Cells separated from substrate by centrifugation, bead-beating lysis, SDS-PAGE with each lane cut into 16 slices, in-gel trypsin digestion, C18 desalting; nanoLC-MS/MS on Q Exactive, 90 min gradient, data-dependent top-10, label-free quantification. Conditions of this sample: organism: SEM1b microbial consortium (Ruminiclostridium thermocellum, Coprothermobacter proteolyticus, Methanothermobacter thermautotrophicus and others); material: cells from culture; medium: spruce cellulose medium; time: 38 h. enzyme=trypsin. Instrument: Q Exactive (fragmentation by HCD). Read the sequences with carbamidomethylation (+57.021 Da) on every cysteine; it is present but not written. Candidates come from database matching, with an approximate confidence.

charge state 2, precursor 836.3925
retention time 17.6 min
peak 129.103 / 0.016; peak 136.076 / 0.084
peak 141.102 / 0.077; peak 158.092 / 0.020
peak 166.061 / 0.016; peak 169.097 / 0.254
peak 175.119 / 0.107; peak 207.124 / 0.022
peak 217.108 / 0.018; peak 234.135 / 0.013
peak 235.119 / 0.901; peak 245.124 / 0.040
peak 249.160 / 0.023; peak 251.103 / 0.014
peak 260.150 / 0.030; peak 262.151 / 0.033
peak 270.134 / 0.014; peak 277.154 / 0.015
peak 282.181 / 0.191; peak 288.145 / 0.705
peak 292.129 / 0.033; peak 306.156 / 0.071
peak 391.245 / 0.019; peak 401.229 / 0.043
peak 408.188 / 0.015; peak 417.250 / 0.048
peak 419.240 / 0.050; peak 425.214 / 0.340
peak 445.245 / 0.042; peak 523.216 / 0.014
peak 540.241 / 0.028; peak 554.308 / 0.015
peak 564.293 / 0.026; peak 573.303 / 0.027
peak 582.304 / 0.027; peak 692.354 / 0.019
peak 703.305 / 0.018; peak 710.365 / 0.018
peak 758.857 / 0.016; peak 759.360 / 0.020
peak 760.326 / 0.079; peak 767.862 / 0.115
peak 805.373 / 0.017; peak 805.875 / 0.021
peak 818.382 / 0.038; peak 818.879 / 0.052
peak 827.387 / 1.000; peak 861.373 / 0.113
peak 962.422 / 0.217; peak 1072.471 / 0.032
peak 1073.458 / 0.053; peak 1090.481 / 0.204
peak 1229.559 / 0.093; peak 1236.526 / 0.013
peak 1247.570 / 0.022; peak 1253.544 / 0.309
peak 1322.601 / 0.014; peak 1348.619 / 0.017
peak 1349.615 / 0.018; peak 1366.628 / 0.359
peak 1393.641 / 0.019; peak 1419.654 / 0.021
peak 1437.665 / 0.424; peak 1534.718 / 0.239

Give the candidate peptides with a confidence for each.
HPALYQTTGYDYSR - 0.99

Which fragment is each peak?
Imm-Y	136.076
internal PA-CO	141.102
y1-NH3	158.092
internal PA	169.097
y1	175.119
a2	207.124
b2-H2O	217.108
b2	235.119
y2-NH3	245.124
internal LY-CO	249.160
internal YS	251.103
y2	262.151
internal LY	277.154
internal PAL	282.181
b3-H2O	288.145
internal YQ	292.129
b3	306.156
a4	391.245
b4-H2O	401.229
y3-NH3	408.188
b4	419.240
y3	425.214
internal PALY	445.245
y4-NH3	523.216
y4	540.241
a5	554.308
b5-H2O	564.293
internal PALYQ	573.303
b5	582.304
b6-H2O	692.354
y5	703.305
b6	710.365
y13-H2O^2+	758.857
y13-H2O^2+ isotope	759.360
y6	760.326
y13^2+	767.862
prec-H2O^2+	827.387
y7	861.373
y8	962.422
y9-H2O	1072.471
y9-NH3	1073.458
y9	1090.481
b11-H2O	1229.559
y10-NH3	1236.526
b11	1247.570
y10	1253.544
y11-H2O	1348.619
y11-H2O isotope	1349.615
y11	1366.628
y12-H2O	1419.654
y12	1437.665
y13	1534.718